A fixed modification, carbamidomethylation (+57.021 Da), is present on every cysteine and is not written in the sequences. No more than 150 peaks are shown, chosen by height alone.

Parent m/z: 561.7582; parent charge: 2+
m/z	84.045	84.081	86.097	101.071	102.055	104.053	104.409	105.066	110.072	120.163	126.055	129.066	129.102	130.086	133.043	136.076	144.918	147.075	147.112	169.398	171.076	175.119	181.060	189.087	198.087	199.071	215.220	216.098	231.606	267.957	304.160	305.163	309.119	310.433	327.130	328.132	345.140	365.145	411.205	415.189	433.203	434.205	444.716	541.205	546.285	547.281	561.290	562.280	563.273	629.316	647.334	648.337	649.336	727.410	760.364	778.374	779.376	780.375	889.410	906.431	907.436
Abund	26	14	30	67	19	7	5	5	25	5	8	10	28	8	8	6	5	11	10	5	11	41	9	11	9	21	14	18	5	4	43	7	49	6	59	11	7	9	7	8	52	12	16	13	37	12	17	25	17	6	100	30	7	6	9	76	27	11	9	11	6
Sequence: ESQMTIEER [secure, 99%]
PTMs: none; Chemical formula: C44H75N13O19S; Calculated mass: 1121.5023 Da; Mass error: -0.4 ppm; Share of listed intensity explained: 69%; Protein: Supervillin (SVIL, O95425); Position in protein: 1179-1187; Taxon: Homo sapiens
Assignments: 175.119 is y1, 304.160 is y2, 433.203 is y3, 546.285 is y4, 647.334 is y5, 778.374 is y6, 906.431 is y7, 345.140 is b3, 415.189 is y3-18, 760.364 is y6-18, 889.410 is y7-17, 444.716 is y7-18^2, 199.071 is b2-18, 327.130 is b3-18, 102.055 is a1, 189.087 is a2, 198.087 is SQ-18 internal, 216.098 is SQ internal, 84.045 is imm(E-18), 86.097 is imm(L/I), 101.071 is imm(Q), 104.053 is imm(M), 305.163 is y2+i, 328.132 is b3-18+i, 434.205 is y3+i, 648.337 is y5+i, 649.336 is y5+2i, 779.376 is y6+i, 780.375 is y6+2i, 907.436 is y7+i

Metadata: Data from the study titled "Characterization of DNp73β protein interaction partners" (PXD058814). The sample comes from Homo sapiens. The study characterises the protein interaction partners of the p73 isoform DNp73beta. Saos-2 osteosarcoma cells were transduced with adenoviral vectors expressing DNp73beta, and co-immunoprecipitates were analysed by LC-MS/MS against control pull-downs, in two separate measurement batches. Recorded for this sample: strain: Saos-2; material: cells; extract: co-immunoprecipitate. The sample was digested using trypsin. Acquisition: HCD on Q Exactive HF.